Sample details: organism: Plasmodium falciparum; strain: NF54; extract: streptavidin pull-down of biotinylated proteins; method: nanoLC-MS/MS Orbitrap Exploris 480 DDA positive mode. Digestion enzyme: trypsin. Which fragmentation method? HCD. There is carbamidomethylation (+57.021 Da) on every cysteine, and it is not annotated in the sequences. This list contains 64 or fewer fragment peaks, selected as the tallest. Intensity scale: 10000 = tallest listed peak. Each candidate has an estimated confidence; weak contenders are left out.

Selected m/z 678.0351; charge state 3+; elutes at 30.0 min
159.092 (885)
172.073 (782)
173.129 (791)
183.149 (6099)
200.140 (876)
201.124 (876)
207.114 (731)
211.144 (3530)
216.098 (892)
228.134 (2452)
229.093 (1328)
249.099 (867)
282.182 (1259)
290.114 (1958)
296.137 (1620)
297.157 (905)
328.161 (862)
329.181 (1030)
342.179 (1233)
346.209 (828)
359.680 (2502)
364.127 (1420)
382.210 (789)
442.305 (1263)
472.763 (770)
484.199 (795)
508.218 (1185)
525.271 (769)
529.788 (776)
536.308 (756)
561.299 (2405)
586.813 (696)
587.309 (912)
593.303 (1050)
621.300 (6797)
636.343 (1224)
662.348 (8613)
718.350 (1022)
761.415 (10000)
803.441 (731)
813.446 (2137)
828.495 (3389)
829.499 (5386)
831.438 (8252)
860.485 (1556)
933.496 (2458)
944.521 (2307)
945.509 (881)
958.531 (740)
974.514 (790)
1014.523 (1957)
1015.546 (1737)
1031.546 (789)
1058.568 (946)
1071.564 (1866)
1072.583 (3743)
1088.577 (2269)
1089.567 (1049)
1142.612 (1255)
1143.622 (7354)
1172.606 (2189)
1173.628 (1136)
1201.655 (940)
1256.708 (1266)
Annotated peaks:
346.209  y(3)
561.299  y(5)
662.348  y(6)
761.415  y(7)
860.485  y(8)
1031.546  y(10)
1088.577  y(11)
1201.655  y(12)
296.137  b(3)
508.218  b(5)
621.300  b(6)
718.350  b(7)
359.680  b(7)^2+
831.438  b(8)
944.521  b(9)
472.763  b(9)^2+
1058.568  b(11)
529.788  b(11)^2+
1172.606  b(12)
586.813  b(12)^2+
636.343  b(13)^2+
200.140  y(2)-H2O
201.124  y(2)-NH3
329.181  y(3)-NH3
1014.523  y(10)-NH3
593.303  a(6)
803.441  a(8)
172.073  int GN
183.149  int IP-CO
211.144  int IP
216.098  int SQ
228.134  int IGG
229.093  int GGN
328.161  int QQA
342.179  int IGGN
536.308  int PDIPI
587.309  b(12)^2+ isotope
Assignment: SAHPDIPIIGGNVVTSQQAK (prob. 99%)
Mods: none | Theoretical neutral mass: 2031.0749 Da | Precursor error: +4.2 ppm | Cleavages seen: 13 of 19 | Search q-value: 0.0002 | Precursor neutral mass: 2031.083 Da